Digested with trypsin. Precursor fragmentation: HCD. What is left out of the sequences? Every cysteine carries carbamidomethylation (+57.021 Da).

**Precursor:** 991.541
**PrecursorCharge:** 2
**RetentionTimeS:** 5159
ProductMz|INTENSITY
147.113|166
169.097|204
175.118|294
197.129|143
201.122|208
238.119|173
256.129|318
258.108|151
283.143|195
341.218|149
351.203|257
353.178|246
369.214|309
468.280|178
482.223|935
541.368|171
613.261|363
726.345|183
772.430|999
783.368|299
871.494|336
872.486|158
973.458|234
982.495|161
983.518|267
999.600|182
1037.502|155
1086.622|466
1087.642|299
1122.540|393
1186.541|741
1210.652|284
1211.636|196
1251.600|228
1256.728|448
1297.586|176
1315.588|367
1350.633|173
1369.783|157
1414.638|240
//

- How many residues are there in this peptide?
  Number of residues: 18.

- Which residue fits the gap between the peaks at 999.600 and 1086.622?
  A difference of 87.022 is observed; it matches serine (S), residue mass 87.032.

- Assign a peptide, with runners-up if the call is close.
  [Gln->pyro-Glu]-QLQEMLGLSKVPVTQATR
ID confidence: secure, 99%
Lower-ranked matches: nothing close

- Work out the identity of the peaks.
  - y_1, 175.118
- a_2, 197.129
- internal-LS, 201.122
- internal-QE, 258.108
- b_3, 353.178
- b_4, 482.223
- b_5, 613.261
- b_6, 726.345
- y_7, 772.430
- b_7, 783.368
- y_8, 871.494
- y_9, 999.600
- y_10, 1086.622
- b_11, 1210.652
- y_12, 1256.728

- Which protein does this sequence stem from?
  Protein transport protein Sec23A (Sec23a, Q01405), residues 199 to 216.

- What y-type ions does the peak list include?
  y1, y7, y8, y9, y10 and y12.

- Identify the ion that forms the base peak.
  The signal at m/z 772.430 corresponds to y_7, namely the last 7 residues (PVTQATR), charge 1+.